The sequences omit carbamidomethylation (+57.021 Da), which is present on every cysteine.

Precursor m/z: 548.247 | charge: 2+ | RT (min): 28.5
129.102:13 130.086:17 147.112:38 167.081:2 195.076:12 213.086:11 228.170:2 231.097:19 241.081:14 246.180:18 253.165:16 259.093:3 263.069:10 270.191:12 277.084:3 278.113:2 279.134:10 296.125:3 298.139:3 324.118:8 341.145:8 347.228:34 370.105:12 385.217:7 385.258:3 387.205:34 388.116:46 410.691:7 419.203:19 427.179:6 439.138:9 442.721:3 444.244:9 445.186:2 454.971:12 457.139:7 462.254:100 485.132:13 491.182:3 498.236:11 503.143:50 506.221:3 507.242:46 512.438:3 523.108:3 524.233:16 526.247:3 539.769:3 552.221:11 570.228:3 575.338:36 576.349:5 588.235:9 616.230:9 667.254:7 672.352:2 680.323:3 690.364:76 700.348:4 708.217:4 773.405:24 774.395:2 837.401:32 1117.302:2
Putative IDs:
- EEM(+15.99)DIDTVK: 0.99
Molecular formula: C44H74N10O20S
Explained intensity: 67%
Bond coverage: 7 of 8
Source protein: Snurportin-1 (SNUPN, O95149)
Protein positions: 84-92
Measured neutral mass: 1094.479 Da
Stretches of unproven order: none
Ion assignments:
129.102 13 y1-18
130.086 17 y1-17
147.112 38 y1
167.081 2 ?
195.076 12 ?
213.086 11 ?
228.170 2 y2-18
231.097 19 a2
241.081 14 b2-18
246.180 18 y2
253.165 16 ?
259.093 3 b2
263.069 10 int. M(+15.99)D
270.191 12 ?
277.084 3 int. EM(+15.99)
278.113 2 ?
279.134 10 ?
296.125 3 ?
298.139 3 ?
324.118 8 ?
341.145 8 ?
347.228 34 y3
370.105 12 ?
385.217 7 ?
385.258 3 ?
387.205 34 y7-64^2+
388.116 46 b3-18
410.691 7 y7-17^2+
419.203 19 y7^2+
427.179 6 ?
439.138 9 ?
442.721 3 ?
444.244 9 y4-18
445.186 2 ?
454.971 12 ?
457.139 7 ?
462.254 100 y4
485.132 13 ?
491.182 3 int. M(+15.99)DID
498.236 11 ?
503.143 50 b4-18
506.221 3 ?
507.242 46 ?
512.438 3 ?
523.108 3 ?
524.233 16 ?
526.247 3 ?
539.769 3 ?
552.221 11 ?
570.228 3 ?
575.338 36 y5
576.349 5 ?
588.235 9 ?
616.230 9 b5-18
667.254 7 ?
672.352 2 y6-18
680.323 3 ?
690.364 76 y6
700.348 4 ?
708.217 4 ?
773.405 24 y7-64
774.395 2 ?
837.401 32 y7
1117.302 2 ?

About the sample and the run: The sample material stems from Homo sapiens. Fragmentation was done with HCD.